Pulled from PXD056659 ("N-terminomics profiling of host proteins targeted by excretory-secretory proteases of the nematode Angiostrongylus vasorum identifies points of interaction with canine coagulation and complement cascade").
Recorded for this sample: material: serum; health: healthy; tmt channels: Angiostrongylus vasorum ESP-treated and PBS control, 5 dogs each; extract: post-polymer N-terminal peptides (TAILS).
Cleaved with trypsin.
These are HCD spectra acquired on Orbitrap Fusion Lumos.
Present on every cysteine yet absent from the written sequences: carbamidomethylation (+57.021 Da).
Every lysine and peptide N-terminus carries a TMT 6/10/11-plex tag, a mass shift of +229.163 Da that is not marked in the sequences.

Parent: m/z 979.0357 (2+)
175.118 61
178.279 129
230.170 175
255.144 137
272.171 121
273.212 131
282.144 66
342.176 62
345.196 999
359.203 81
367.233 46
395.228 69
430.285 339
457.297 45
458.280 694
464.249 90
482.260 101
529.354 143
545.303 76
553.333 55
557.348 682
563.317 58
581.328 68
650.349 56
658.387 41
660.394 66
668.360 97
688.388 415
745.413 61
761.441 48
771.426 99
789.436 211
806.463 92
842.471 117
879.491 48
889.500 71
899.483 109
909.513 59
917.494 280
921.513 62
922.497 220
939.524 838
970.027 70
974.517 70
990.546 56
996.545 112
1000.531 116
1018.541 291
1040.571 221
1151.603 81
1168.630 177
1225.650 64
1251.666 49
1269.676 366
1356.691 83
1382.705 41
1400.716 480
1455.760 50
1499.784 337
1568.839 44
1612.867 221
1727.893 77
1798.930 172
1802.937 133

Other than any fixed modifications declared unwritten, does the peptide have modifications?
Negative.

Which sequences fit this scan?
DIVMTQTPPSLSVSPR, probability 99%

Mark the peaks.
175.118 y1; 272.171 y2; 359.203 y3; 545.303 y5; 658.387 y6; 745.413 y7; 842.471 y8; 939.524 y9; 1040.571 y10; 1168.630 y11; 1269.676 y12; 1400.716 y13; 1612.867 y15; 345.196 b1; 458.280 b2; 557.348 b3; 688.388 b4; 789.436 b5; 917.494 b6; 1018.541 b7; 1499.784 b12; 255.144 y2-NH3; 342.176 y3-NH3; 921.513 y9-H2O; 922.497 y9-NH3; 1151.603 y11-NH3; 1251.666 y12-H2O; 1382.705 y13-H2O; 771.426 b5-H2O; 899.483 b6-H2O; 1000.531 b7-H2O; 430.285 a2; 529.354 a3; 660.394 a4; 761.441 a5; 889.500 a6; 990.546 a7; 970.027 precursor-H2O++; 282.144 internal PPS; 395.228 internal PPSL; 482.260 internal PPSLS; 581.328 internal PPSLSV; 230.170 tag ion

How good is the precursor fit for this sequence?
Theory gives m/z 979.0349; the error is then +0.8 ppm.

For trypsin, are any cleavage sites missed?
Missed cleavages: none.

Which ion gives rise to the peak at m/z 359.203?
Identity of m/z 359.203: y3 - the last 3 residues (SPR), charge 1+.

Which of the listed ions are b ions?
b1, b2, b3, b4, b5, b6, b7 and b12.